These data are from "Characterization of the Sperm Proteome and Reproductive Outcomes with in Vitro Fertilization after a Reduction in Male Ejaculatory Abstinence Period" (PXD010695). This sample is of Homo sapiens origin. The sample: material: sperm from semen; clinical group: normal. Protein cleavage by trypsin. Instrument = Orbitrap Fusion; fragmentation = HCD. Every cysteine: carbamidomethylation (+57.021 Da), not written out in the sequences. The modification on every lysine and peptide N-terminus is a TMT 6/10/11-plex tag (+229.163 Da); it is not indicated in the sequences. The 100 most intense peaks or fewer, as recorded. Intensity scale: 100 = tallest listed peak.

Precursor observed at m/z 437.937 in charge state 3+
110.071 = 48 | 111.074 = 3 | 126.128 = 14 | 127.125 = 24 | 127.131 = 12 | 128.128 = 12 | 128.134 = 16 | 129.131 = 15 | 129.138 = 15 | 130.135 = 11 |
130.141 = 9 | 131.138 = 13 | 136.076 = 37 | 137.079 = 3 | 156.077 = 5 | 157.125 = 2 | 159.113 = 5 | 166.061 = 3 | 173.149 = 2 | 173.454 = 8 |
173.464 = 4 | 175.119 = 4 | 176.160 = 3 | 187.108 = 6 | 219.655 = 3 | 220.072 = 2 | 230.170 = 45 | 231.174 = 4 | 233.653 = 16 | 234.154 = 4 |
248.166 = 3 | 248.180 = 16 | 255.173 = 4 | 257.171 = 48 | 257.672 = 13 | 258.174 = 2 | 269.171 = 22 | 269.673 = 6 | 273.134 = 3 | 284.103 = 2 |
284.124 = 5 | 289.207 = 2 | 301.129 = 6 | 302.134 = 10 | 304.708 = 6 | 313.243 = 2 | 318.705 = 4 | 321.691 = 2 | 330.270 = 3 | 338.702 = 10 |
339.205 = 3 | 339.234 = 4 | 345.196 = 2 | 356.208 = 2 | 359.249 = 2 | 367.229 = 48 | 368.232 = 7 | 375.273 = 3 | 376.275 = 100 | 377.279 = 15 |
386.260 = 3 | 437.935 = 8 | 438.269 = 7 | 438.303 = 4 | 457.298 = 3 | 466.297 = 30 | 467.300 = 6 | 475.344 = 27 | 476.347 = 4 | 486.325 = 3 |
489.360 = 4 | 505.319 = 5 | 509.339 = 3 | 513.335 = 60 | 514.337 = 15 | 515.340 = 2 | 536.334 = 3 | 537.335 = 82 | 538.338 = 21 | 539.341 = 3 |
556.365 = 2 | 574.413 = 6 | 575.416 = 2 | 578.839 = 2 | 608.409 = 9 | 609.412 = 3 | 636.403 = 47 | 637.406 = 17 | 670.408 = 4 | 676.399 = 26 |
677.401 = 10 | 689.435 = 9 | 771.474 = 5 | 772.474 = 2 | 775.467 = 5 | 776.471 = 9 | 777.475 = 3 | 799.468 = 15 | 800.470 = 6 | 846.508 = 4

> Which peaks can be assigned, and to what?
{"376.275": "y1 +K", "513.335": "y2 +H", "257.171": "y2++", "676.399": "y3 +Y", "338.702": "y3++", "775.467": "y4 +V", "846.508": "y5 +A", "367.229": "b1 +H", "466.297": "b2 +V", "233.653": "b2++", "537.335": "b3 +A", "269.171": "b3++", "636.403": "b4 +V", "318.705": "b4++", "799.468": "b5 +Y", "359.249": "y1-NH3", "339.234": "a1", "509.339": "a3", "608.409": "a4", "771.474": "a5", "437.935": "parent+++", "273.134": "internal YH-CO", "301.129": "internal YH", "110.071": "Imm-H", "136.076": "Imm-Y", "230.170": "whole tag", "126.128": "reporter ion", "127.125": "reporter ion", "127.131": "reporter ion", "128.128": "reporter ion", "128.134": "reporter ion", "129.131": "reporter ion", "129.138": "reporter ion", "130.135": "reporter ion", "130.141": "reporter ion", "131.138": "reporter ion", "111.074": "Imm-H M+1", "137.079": "Imm-Y M+1", "231.174": "whole tag M+1", "234.154": "b2++ M+1", "257.672": "y2++ M+1", "258.174": "y2++ M+2", "269.673": "b3++ M+1", "339.205": "y3++ M+1", "368.232": "b1 M+1", "377.279": "y1 M+1", "438.269": "parent+++ M+1", "467.300": "b2 M+1", "514.337": "y2 M+1", "515.340": "y2 M+2", "538.338": "b3 M+1", "539.341": "b3 M+2", "609.412": "a4 M+1", "637.406": "b4 M+1", "677.401": "y3 M+1", "772.474": "a5 M+1", "800.470": "b5 M+1"}

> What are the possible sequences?
HVAVYHK
Conf.: 0.99
Close rivals: none in contention

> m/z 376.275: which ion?
m/z 376.275 is labelled y1, which refers to the last residue (K), charge 1+.

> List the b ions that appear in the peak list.
b1, b2, b3, b4 and b5.

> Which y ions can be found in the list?
y1, y2, y3, y4 and y5.

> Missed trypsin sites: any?
Missed sites: 0.